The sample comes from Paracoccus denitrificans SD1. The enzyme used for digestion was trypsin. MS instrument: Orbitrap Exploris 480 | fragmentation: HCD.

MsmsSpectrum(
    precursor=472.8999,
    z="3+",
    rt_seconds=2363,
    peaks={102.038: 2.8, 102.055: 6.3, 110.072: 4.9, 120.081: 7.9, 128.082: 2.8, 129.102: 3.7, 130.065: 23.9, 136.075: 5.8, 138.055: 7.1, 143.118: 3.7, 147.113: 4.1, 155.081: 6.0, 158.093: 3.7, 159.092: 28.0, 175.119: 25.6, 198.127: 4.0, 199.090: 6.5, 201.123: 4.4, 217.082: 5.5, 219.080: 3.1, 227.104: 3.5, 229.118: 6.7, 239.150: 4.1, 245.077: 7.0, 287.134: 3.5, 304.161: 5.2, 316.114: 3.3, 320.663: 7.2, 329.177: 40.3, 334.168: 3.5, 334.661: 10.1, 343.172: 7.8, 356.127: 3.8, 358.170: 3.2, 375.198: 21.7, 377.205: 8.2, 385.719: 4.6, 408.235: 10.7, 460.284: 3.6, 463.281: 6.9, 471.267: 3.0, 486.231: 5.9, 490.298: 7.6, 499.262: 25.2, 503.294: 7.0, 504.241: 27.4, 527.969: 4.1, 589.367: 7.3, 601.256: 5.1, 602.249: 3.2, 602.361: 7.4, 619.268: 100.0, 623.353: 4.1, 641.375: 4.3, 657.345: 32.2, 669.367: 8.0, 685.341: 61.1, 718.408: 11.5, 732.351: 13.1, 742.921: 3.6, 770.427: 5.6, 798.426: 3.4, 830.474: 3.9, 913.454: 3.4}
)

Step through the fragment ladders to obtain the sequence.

The neutral mass of the precursor (m/z 472.8999, 3+) is 1415.678 Da.

The y series is read from the C-terminus and starts from water plus a proton (19.018):
y1 175.119: +156.101 = R
y2 304.161: +129.042 = E
y3 375.198: +71.037 = A
y4 504.241: +129.043 = E
y5 619.268: +115.027 = D
y6 732.351: +113.083 = L/I
Gap between the last y ion and the whole peptide (MH+): 684.33 = an unresolved gap

b series, read from the N-terminus, starting from a proton (1.007):
b? 499.262: +498.255 = an unresolved gap
b? 685.341: +186.079 = W
b? 798.426: +113.085 = L/I
b? 913.454: +115.028 = D

So far the sequence reads [gap 498.255]WLDEAER, with masses in place of the unread parts. Read L as L or I.

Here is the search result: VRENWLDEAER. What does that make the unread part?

VREN accounts for the 498.255 gap (calc. 498.255).
Calculated mass 1415.679 Da; observed 1415.678 Da.

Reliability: 99%
Peak annotations: 102.055 is Imm-E | 120.081 is b2-NH3(2+) | 158.093 is y1-NH3 | 159.092 is Imm-W | 175.119 is y1 | 201.123 is internal-LD-CO | 217.082 is internal-DE-CO | 229.118 is internal-LD | 239.150 is b2-NH3 | 245.077 is internal-DE | 287.134 is y2-NH3 | 304.161 is y2 | 316.114 is internal-DEA | 334.168 is b5-H2O(2+) | 334.661 is b5-NH3(2+) | 343.172 is b5(2+) | 358.170 is y3-NH3 | 375.198 is y3 | 471.267 is a4 | 486.231 is y4-H2O | 499.262 is b4 | 504.241 is y4 | 601.256 is y5-H2O | 619.268 is y5 | 657.345 is a5 | 685.341 is b5 | 732.351 is y6 | 770.427 is a6 | 798.426 is b6 | 913.454 is b7